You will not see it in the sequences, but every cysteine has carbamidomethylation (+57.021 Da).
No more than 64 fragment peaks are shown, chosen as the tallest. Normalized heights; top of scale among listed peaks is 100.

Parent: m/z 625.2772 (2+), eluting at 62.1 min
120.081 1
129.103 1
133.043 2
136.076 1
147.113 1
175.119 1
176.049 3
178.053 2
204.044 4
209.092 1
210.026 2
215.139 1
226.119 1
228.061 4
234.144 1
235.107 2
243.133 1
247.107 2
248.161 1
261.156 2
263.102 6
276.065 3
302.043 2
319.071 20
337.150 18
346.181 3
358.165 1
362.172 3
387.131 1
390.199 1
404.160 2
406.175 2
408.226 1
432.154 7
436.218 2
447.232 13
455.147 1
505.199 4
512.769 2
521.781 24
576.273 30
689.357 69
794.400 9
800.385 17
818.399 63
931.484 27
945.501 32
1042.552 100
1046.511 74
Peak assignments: [(1046.511, "y_9"), (689.357, "y_6"), (818.399, "y_7"), (576.273, "y_5"), (931.484, "y_8"), (319.071, "b_2"), (800.385, "y_7-H2O"), (447.232, "y_4"), (432.154, "b_3"), (204.044, "b_1"), (176.049, "a_1"), (346.181, "y_3"), (404.160, "a_3"), (133.043, "immonium C(cam)"), (175.119, "y_1"), (215.139, "int. LE-CO"), (243.133, "int. LE")]
Sequences that fit:
- [+43.0058]-CDLELETNGR: high
Modifications: carbamylation on the N-terminus
Formula: C48H80N16O21S
Calculated mass: 1248.5405 Da
Explained intensity: 59%
Cleavages seen: 8 of 9
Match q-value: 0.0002
Protein's organism: Homo sapiens
Observed mass: 1248.540 Da
Stretches of unproven order: N8-G9

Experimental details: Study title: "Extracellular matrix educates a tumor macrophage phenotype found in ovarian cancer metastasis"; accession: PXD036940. organism=Homo sapiens. Conditions of this sample: clinical group: ovarian cancer metastasis; extract: ECM enrichment, urea solubilization, trypsin digest. Protease: trypsin. Data acquired on Q Exactive.